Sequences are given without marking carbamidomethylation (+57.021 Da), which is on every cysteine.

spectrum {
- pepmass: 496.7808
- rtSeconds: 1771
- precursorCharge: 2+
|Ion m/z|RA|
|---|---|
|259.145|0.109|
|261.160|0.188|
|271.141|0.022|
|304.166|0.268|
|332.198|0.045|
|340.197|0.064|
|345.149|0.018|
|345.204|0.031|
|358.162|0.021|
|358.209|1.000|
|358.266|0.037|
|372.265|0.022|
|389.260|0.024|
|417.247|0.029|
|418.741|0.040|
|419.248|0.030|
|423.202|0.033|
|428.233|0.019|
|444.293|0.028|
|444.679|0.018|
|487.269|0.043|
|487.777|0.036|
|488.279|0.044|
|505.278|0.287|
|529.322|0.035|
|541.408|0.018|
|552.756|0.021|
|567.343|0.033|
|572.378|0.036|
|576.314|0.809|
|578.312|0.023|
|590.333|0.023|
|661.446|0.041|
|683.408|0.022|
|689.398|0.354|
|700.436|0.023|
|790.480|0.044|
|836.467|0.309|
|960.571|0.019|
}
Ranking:
- GVFLAFPGGK (99%)
Formula: C49H73N11O11
Theoretical neutral mass: 991.5491 Da
Protein's organism: Myxococcus xanthus
Specificity: one end was not made by the enzyme
Identified fragments:
261.16 → y3
358.21 → y4
505.28 → y5
576.31 → y6
689.40 → y7
345.20 → y7(2+)
836.47 → y8
418.74 → y8(2+)
304.17 → b3
417.25 → b4
340.20 → y4-H2O
487.78 → prec-H2O(2+)
332.20 → internal-FLA
488.28 → prec-H2O(2+) 13C

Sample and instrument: The material is from Myxococcus xanthus DK 1622. Experimental condition: strain: DK1622 background; material: cells. enzyme=trypsin. Acquisition: HCD on Orbitrap Exploris 480.